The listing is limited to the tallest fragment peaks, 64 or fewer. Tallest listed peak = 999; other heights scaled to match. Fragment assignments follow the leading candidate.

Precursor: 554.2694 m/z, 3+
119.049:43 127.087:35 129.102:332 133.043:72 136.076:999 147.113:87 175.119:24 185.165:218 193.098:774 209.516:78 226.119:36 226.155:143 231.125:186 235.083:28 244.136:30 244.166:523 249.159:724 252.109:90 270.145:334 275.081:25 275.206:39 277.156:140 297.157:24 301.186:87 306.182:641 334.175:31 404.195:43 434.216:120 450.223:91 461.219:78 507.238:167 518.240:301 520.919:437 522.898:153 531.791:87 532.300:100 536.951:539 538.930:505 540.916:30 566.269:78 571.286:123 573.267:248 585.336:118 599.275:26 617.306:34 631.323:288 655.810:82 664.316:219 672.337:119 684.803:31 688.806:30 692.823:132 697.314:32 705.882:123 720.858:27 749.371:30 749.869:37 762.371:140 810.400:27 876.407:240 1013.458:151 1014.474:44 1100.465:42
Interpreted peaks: [(129.102, "y1-H2O"), (133.043, "imm. C(cam)"), (136.076, "imm. Y"), (147.113, "y1"), (193.098, "a1"), (226.155, "y2-H2O"), (244.166, "y2"), (252.109, "internal HN"), (275.081, "internal GGC(+57.02)"), (306.182, "a2"), (334.175, "b2"), (404.195, "y3"), (450.223, "b7++"), (461.219, "y4"), (507.238, "y9++"), (518.240, "y5"), (571.286, "y10++"), (631.323, "y6"), (655.810, "y12-NH3++"), (664.316, "y12++"), (720.858, "y13++"), (762.371, "y7"), (876.407, "y8"), (1013.458, "y9")]
Putative peptide: (+57.02)-YIADKHNMLGGC(+57.02)PK
ID confidence: 50%
Other possibilities: YIAD(+57.02)KHNMLGGC(+57.02)PK, 20%
Measured neutral mass: 1659.786 Da

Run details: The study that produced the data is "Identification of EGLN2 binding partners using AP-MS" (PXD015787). The biological source of the sample is Homo sapiens. Sample details: material: cell lysate GST pull-down; extract: GST affinity purification, tryptic peptides. The peptides come from proteins digested with trypsin. Peptides were fragmented with HCD and the spectra were recorded on Q Exactive.